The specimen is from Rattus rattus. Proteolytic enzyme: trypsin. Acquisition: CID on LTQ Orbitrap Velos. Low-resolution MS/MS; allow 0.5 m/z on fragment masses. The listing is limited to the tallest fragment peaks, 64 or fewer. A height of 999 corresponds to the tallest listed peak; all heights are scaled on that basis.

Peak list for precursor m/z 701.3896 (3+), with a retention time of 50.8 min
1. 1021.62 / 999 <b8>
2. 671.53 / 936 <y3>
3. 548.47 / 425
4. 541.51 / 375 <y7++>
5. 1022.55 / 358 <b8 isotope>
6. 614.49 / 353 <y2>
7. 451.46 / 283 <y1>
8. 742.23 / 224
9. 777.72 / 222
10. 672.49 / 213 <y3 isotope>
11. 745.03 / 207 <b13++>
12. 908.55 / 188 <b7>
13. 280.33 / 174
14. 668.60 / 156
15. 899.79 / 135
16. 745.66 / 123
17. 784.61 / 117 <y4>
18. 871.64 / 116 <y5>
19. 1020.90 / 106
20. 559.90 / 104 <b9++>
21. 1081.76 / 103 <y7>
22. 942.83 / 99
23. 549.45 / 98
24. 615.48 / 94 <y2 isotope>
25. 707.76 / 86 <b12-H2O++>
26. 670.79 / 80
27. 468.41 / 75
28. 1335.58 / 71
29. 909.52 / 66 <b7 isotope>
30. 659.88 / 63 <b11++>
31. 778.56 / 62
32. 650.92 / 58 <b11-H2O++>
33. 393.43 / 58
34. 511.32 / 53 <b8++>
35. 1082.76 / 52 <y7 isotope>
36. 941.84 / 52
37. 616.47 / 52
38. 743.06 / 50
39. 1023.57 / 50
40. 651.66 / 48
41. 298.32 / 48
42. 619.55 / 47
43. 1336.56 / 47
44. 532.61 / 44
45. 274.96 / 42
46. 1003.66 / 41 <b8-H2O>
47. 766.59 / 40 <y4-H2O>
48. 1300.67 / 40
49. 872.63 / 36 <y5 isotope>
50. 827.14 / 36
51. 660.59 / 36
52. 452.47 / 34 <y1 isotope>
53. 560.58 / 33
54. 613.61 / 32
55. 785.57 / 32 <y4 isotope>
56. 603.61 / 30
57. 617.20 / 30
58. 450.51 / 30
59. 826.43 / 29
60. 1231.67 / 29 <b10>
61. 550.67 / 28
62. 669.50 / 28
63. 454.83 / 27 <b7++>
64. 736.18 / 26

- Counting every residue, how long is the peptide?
  Residues: 15.

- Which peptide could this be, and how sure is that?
  (+304.21)-STGDGDALPLSLGYK(+304.21), high, 99%

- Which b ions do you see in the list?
  b7, b8, b9, b10, b11 and b13.

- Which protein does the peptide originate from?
  Diphosphomevalonate decarboxylase (Mvd, Q62967, Rattus norvegicus), residues 96 to 110; the same sequence is also encoded elsewhere (other genes: 1).